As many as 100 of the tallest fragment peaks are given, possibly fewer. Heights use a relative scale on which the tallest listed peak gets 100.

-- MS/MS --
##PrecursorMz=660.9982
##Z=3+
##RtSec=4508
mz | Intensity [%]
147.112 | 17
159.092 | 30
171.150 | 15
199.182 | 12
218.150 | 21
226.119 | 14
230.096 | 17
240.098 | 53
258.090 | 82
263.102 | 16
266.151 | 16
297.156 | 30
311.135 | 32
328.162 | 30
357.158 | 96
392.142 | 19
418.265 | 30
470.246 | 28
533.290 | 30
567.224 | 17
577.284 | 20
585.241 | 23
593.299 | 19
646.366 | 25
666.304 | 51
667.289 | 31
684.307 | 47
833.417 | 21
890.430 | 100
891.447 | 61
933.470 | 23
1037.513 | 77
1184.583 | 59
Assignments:
ion	m/z
y1	147.112
y2	218.150
y4	418.265
y5	533.290
y6	646.366
y8	890.430
y9	1037.513
y10	1184.583
b3	328.162
b5	585.241
b6	684.307
b2-NH3	240.098
b3-NH3	311.135
b5-H2O	567.224
b6-H2O	666.304
b6-NH3	667.289
PC[Carbamidomethyl]-CO internal	230.096
PC[Carbamidomethyl] internal	258.090
FD internal	263.102
PC[Carbamidomethyl]V internal	357.158
FDE internal	392.142
Peptide: [Carbamidomethyl]-QAAPC[Carbamidomethyl]VLFFDELDSIAK (prob. 45%)

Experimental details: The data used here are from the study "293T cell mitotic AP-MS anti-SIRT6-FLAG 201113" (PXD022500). The sample under study is from Homo sapiens. The study asks how SIRT6 and the anaphase-promoting complex (APC/C) regulate each other during mitosis. HEK293T cells stably expressing FLAG-tagged SIRT6 or an empty vector were arrested in mitosis with paclitaxel, and anti-FLAG immunoprecipitates were analysed by affinity purification mass spectrometry to find SIRT6 interaction partners. Recorded for this sample: strain: HEK293T; material: cells; treatment: paclitaxel (mitotic arrest); time: mitosis; medium: DMEM with 10% fetal bovine serum; extract: anti-FLAG immunoprecipitation, in-gel digest. Digest: trypsin. Instrument: Q Exactive HF, HCD.